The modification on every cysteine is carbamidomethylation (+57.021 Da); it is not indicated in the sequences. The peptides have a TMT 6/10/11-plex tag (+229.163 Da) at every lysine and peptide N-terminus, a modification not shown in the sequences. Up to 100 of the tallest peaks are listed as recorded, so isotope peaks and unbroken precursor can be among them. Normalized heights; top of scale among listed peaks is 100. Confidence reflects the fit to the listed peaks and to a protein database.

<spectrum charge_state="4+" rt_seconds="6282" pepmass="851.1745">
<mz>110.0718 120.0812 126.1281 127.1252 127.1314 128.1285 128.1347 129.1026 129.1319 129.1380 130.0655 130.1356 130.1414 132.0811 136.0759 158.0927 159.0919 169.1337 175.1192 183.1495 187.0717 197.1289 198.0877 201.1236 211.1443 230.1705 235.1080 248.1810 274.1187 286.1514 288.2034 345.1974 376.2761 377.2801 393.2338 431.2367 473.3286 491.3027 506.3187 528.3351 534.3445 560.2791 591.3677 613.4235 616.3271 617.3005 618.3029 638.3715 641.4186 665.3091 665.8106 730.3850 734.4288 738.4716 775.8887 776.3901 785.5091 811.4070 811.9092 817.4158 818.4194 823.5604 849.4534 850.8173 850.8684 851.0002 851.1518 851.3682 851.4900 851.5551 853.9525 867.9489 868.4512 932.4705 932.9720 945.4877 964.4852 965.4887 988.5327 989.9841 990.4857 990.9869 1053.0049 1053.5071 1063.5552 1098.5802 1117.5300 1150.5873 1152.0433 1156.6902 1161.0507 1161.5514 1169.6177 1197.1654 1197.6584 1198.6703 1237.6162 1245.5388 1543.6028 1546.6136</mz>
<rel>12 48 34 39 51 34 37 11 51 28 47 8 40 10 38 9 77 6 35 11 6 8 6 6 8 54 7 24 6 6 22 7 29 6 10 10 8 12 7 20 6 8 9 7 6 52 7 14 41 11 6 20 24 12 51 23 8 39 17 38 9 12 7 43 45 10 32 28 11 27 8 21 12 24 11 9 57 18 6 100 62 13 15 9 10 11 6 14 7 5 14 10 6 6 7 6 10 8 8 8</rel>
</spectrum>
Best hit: YILDDRPEGFDALEDWSSVFSLGEQQR
Reliability: 99%
Modified residues: only the fixed ones
Monoisotopic mass: 3400.6415 Da
Matched intensity: 66%
Residues whose order the peaks leave open: L3-D4, R6-E8, G9-D11
Annotation:
989.9841	b15^2+
159.0919	imm(W)
990.4857	b15^2+ isotope
964.4852	y8
230.1705	whole tag
617.3005	y5
775.8887	b11^2+
129.1319	reporter ion
127.1314	reporter ion
120.0812	imm(F)
130.1414	reporter ion
127.1252	reporter ion
811.4070	b12^2+
817.4158	y7
136.0759	imm(Y)
128.1347	reporter ion
175.1192	y1
126.1281	reporter ion
128.1285	reporter ion
129.1380	reporter ion
932.4705	b14^2+
734.4288	b4
776.3901	b11^2+ isotope
867.9489	b13^2+
730.3850	y6
965.4887	y8 isotope
811.9092	b12^2+ isotope
1150.5873	y10
1161.0507	b18-H2O^2+
990.9869	b15^2+ 2nd isotope
868.4512	b13^2+ isotope
932.9720	b14^2+ isotope
393.2338	b1
431.2367	y3
1063.5552	y9
1161.5514	b18-H2O^2+ isotope
1237.6162	y11
158.0927	y1-NH3
818.4194	y7 isotope
130.1356	reporter ion
560.2791	y4
849.4534	b5
618.3029	y5 isotope
235.1080	internal-FS
506.3187	b2
274.1187	internal-WS
201.1236	internal-SL
187.0717	internal-EG
616.3271	b8^2+
286.1514	y2-NH3
1117.5300	b17-H2O^2+
988.5327	b6-NH3

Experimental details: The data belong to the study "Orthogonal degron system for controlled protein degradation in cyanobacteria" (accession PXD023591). Sample: Synechococcus elongatus PCC 7942 = FACHB-805. Sample details: strain: PCC 7942; method: TMT labelling, nanoLC-MS/MS Q Exactive HF-X, HCD DDA; mixed conditions: uninduced, 2 h induced, 4 h induced degron system (3 replicates each). The proteins were cleaved with trypsin.